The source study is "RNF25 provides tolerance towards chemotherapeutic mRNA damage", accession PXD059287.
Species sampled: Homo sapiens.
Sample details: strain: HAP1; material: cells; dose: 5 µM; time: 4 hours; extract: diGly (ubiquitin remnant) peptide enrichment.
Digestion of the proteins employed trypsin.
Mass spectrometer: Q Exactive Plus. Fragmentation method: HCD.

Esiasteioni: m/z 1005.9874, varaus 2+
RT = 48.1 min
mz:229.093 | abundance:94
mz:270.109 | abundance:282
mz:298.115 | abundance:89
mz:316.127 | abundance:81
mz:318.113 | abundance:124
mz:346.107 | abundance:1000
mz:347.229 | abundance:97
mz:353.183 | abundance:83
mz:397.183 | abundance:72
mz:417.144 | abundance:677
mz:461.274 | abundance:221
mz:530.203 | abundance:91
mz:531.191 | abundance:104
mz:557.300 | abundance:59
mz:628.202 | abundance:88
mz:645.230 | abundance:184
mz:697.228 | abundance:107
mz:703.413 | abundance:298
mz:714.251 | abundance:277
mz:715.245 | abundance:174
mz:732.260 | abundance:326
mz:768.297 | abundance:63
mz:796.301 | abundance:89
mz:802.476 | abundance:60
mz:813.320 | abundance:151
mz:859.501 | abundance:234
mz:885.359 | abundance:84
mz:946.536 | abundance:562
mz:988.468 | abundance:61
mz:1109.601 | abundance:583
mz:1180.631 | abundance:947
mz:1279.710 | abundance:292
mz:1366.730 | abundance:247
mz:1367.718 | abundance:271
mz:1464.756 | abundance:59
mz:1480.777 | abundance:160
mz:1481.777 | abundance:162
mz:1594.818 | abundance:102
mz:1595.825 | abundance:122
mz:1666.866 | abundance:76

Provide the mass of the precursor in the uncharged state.
(m/z − 1.00728) × 2 = 2009.960 Da.

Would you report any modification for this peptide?
Yes, namely acetylation on the N-terminus and a diglycine remnant of ubiquitin on K14.

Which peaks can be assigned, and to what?
347.229 = y3 +SLK | 461.274 = y4 +N | 703.413 = y5 +K(+114.04) | 802.476 = y6 +V | 859.501 = y7 +G | 946.536 = y8 +S | 1109.601 = y9 +Y | 1180.631 = y10 +A | 1279.710 = y11 +V | 1366.730 = y12 +S | 1480.777 = y13 +N | 1594.818 = y14 +N | 346.107 = b3 +(+42.01)-GDM | 417.144 = b4 +A | 531.191 = b5 +N | 645.230 = b6 +N | 732.260 = b7 +S | 628.202 = b6-NH3 | 714.251 = b7-H2O | 715.245 = b7-NH3 | 813.320 = b8-H2O | 318.113 = a3 | 229.093 = internal NN | 298.115 = internal NNS-H2O | 316.127 = internal NNS | 1481.777 = y13 isotope | 1595.825 = y14 isotope

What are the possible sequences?
(+42.01)-GDMANNSVAYSGVK(+114.04)NSLK (confident)

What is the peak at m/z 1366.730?
What appears at m/z 1366.730 is y12, namely the last 12 residues (SVAYSGVKNSLK), charge 1+.

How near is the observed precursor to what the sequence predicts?
The computed m/z is 1005.9811; the error is therefore +6.3 ppm.

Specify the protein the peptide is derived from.
Plasma membrane calcium-transporting ATPase 1 (ATP2B1, P20020), residues 2 to 19.